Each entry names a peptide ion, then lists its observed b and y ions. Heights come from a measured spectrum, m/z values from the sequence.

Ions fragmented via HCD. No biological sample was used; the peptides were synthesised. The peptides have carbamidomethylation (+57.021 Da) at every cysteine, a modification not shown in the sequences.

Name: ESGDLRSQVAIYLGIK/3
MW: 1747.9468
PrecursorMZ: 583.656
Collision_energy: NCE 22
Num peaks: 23
147.113 2 y1
217.082 6 b2
297.186 2 y5^2
317.218 7 y3
353.729 12 y6^2
389.247 22 y7^2
430.302 8 y4
437.207 2 b8^2
438.781 7 y8^2
486.741 6 b9^2
522.259 2 b10^2
546.327 2 y10^2
593.366 54 y5
624.377 25 y11^2
680.919 29 y12^2
706.450 78 y6
738.433 7 y13^2
745.386 2 b14^2
766.943 43 y14^2
777.487 100 y7
810.459 14 y15^2
876.555 25 y8
1091.646 2 y10

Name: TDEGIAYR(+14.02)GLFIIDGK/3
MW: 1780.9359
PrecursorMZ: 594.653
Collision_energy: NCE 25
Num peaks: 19
147.113 1 y1
204.134 11 y2
217.082 39 b2
319.161 4 y3
346.124 8 b3
403.146 6 b4
432.245 4 y4
489.238 1 b9^2
516.230 3 b5
516.814 2 y9^2
545.329 2 y5
598.345 11 y10^2
633.864 55 y11^2
690.406 13 y12^2
692.398 4 y6
718.917 68 y13^2
783.438 100 y14^2
840.951 29 y15^2
862.503 2 y8

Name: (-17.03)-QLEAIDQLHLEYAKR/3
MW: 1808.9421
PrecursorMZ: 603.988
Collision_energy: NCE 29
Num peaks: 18
175.119 6 y1
225.123 13 b2
303.214 1 y2
354.166 31 b3
425.203 24 b4
458.754 7 y7^2
515.296 7 y8^2
537.314 4 y4
538.287 2 b5
579.325 11 y9^2
636.838 100 y10^2
666.357 5 y5
693.380 50 y11^2
728.899 41 y12^2
779.441 8 y6
793.420 10 y13^2
916.500 9 y7
1029.584 2 y8

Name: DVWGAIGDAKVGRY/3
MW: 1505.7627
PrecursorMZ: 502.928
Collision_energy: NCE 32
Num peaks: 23
182.081 3 y1
215.103 19 b2
311.687 3 y5^2
338.182 1 y2
347.206 23 y6^2
395.204 16 y3
401.182 2 b3
404.719 3 y7^2
433.230 22 y8^2
458.203 3 b4
489.772 31 y9^2
494.272 26 y4
525.291 24 y10^2
553.801 100 y11^2
556.790 3 b11^2
622.367 9 y5
646.841 52 y12^2
693.404 16 y6
808.431 6 y7
865.453 35 y8
978.537 7 y9
1049.574 3 y10
1106.595 5 y11

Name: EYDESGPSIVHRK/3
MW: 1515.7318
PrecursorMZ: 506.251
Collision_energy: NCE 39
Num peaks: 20
147.113 10 y1
220.640 5 y3^2
270.174 7 y4^2
303.214 26 y2
326.716 8 y5^2
370.232 13 y6^2
408.140 3 b3
418.759 59 y7^2
440.273 68 y3
447.269 52 y8^2
490.785 45 y9^2
537.183 4 b4
539.341 100 y4
555.307 10 y10^2
612.820 15 y11^2
652.425 36 y5
739.457 45 y6
836.510 24 y7
893.532 17 y8
980.564 15 y9

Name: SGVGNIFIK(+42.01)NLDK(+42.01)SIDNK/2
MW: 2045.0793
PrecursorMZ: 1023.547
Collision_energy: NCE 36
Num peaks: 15
147.113 37 y1
244.129 53 b3
261.156 100 y2
301.151 11 b4
376.183 53 y3
415.194 48 b5
489.267 13 y4
528.278 46 b6
576.299 83 y5
746.404 48 y6
861.431 38 y7
974.515 20 y8
1088.558 32 y9
1258.664 32 y10
1518.816 21 y12

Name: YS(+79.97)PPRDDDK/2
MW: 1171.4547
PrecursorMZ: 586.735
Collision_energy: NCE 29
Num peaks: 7
147.113 30 y1
262.140 95 y2
331.069 20 b2
377.167 21 y3
421.704 100 y7^2
745.348 28 y6
842.400 38 y7

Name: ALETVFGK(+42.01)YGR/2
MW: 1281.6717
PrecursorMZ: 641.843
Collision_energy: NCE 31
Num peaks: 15
175.119 4 y1
185.128 26 b2
232.140 5 y2
314.171 7 b3
385.203 4 y6^2
395.204 9 y3
415.219 8 b4
434.737 2 y7^2
514.287 2 b5
565.309 4 y4
622.331 42 y5
769.399 100 y6
868.468 26 y7
969.515 35 y8
1098.558 21 y9

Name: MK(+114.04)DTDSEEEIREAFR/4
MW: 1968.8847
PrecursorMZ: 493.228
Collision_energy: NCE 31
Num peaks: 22
175.119 6 y1
295.634 1 b4^2
322.187 3 y2
339.688 7 y5^2
353.147 3 b5^2
393.224 4 y3
396.230 23 y6^2
396.663 2 b6^2
422.542 2 y10^3
460.751 26 y7^2
489.213 5 b3
522.267 4 y4
525.272 100 y8^2
589.794 47 y9^2
613.622 4 y14^3
633.310 72 y10^2
690.823 22 y11^2
705.287 11 b5
741.347 7 y12^2
792.319 5 b6
798.860 9 y13^2
921.362 1 b7

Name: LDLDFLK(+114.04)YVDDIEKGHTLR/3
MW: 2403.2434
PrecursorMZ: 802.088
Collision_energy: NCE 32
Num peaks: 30
175.119 19 y1
229.118 60 b2
288.203 9 y2
342.202 15 b3
356.217 11 y6^2
389.251 11 y3
420.738 4 y7^2
457.229 22 b4
477.280 9 y8^2
526.310 10 y4
534.793 12 y9^2
583.331 45 y5
592.307 18 y10^2
604.298 15 b5
641.841 18 y11^2
711.426 27 y6
723.373 68 y12^2
840.469 28 y7
844.442 100 y13^2
900.984 43 y14^2
953.553 15 y8
959.520 6 b7
974.518 45 y15^2
1032.031 47 y16^2
1068.580 19 y9
1088.573 20 y17^2
1146.087 16 y18^2
1183.607 33 y10
1282.675 24 y11
1445.738 29 y12

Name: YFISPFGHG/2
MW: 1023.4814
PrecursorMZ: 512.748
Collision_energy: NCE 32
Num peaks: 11
213.098 36 y2
257.624 8 y5^2
270.120 40 y3
311.139 59 b2
417.188 14 y4
424.223 3 b3
511.255 2 b4
514.241 100 y5
601.273 78 y6
714.357 59 y7
861.425 15 y8

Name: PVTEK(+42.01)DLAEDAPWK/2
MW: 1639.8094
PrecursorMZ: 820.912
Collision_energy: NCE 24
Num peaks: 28
147.113 11 y1
197.128 56 b2
298.176 26 b3
333.192 7 y2
427.219 26 b4
430.245 83 y3
501.282 60 y4
597.324 27 b5
607.806 17 y10^2
616.309 26 y5
672.328 3 y11^2
712.351 26 b6
722.851 60 y12^2
745.352 30 y6
772.386 11 y13^2
816.389 54 y7
825.435 19 b7
896.472 19 b8
929.473 32 y8
1025.515 13 b9
1044.500 65 y9
1140.542 38 b10
1211.579 29 b11
1214.605 49 y10
1343.648 32 y11
1444.695 100 y12
1494.711 3 b13
1543.764 8 y13

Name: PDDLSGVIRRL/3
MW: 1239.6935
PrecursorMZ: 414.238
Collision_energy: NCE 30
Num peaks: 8
213.087 5 b2
288.203 1 y2
328.114 4 b3
357.243 1 y6^2
400.759 19 y7^2
457.301 38 y8^2
514.814 44 y9^2
572.328 100 y10^2

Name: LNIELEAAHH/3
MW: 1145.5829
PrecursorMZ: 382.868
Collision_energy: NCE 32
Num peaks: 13
156.077 100 y1
182.590 4 y3^2
218.109 10 y4^2
228.134 97 b2
293.136 35 y2
339.172 5 y6^2
341.218 23 b3
364.173 29 y3
435.210 51 y4
470.261 18 b4
564.253 25 y5
677.337 27 y6
806.379 25 y7